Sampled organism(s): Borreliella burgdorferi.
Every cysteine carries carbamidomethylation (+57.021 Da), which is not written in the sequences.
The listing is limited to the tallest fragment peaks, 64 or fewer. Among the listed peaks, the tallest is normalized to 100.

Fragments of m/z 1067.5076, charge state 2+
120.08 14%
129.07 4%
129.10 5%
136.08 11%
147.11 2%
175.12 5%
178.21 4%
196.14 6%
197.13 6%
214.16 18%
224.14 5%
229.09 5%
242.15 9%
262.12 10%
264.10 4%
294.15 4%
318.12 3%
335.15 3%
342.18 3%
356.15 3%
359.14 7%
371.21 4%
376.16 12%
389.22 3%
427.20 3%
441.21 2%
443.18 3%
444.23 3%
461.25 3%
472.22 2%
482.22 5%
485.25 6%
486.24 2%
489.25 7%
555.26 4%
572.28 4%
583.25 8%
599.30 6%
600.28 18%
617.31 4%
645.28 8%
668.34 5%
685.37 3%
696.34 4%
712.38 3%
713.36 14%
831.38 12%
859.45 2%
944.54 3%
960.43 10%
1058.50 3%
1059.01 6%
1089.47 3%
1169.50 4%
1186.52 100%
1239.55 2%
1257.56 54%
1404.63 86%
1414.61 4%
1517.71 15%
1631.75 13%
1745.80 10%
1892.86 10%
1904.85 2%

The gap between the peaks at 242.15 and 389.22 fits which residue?
The peaks are 147.07 apart, matching phenylalanine (F) with residue mass 147.07.

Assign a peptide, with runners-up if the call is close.
QIFNNIFAPEESVYFCR
Certainty: 99%

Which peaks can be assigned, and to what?
120.08 -> immonium F | 136.08 -> immonium Y | 175.12 -> y1 | 214.16 -> a2 | 224.14 -> b2-H2O | 229.09 -> internal NN | 242.15 -> b2 | 262.12 -> internal FN | 318.12 -> y2-NH3 | 335.15 -> y2 | 342.18 -> internal NNI | 356.15 -> internal PEE | 371.21 -> b3-H2O | 376.16 -> internal FNN | 389.22 -> b3 | 443.18 -> internal PEES | 482.22 -> y3 | 485.25 -> b4-H2O | 486.24 -> b4-NH3 | 489.25 -> internal IFNN | 599.30 -> b5-H2O | 600.28 -> b5-NH3 | 617.31 -> b5 | 645.28 -> y4 | 712.38 -> b6-H2O | 713.36 -> b6-NH3 | 831.38 -> y6 | 859.45 -> b7-H2O | 960.43 -> y7 | 1058.50 -> precursor-H2O 2+ | 1059.01 -> precursor-H2O 2+ isotope | 1089.47 -> y8 | 1169.50 -> y9-NH3 | 1186.52 -> y9 | 1239.55 -> y10-H2O | 1257.56 -> y10 | 1404.63 -> y11 | 1517.71 -> y12 | 1631.75 -> y13 | 1745.80 -> y14 | 1892.86 -> y15